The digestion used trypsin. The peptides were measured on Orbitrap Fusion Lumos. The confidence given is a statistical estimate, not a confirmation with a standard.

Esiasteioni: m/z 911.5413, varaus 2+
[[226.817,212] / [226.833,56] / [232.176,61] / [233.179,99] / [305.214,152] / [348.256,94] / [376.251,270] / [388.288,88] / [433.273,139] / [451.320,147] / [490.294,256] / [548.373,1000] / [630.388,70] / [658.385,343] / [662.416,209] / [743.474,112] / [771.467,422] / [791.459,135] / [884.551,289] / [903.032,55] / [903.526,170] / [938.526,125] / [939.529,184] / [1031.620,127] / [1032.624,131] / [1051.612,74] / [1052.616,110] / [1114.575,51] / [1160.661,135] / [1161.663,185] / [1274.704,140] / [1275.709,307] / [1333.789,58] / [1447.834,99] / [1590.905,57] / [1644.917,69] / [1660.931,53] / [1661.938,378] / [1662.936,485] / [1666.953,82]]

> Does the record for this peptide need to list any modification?
Reportable modification: yes; a TMTpro tag on the N-terminus and a TMTpro tag on K12.

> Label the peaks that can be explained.
451.320: y1 +K[TMTpro]; 548.373: y2 +P; 662.416: y3 +N; 791.459: y4 +E; 938.526: y5 +F; 1051.612: y6 +L; 376.251: b1 +[TMTpro]-A; 433.273: b2 +G; 490.294: b3 +G; 658.385: b5 +PA; 771.467: b6 +L; 884.551: b7 +L; 1031.620: b8 +F; 1160.661: b9 +E; 1274.704: b10 +N; 348.256: a1; 630.388: a5; 743.474: a6; 903.032: precursor-NH3^2+; 305.214: intact tag; 1032.624: b8 iso1; 1161.663: b9 iso1

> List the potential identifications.
[TMTpro]-AGGPALLFENPK[TMTpro]
Confidence: 0.99

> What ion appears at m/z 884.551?
The peak at m/z 884.551 is b7: the first 7 residues (AGGPALL), charge 1+.

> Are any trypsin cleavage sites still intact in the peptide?
No.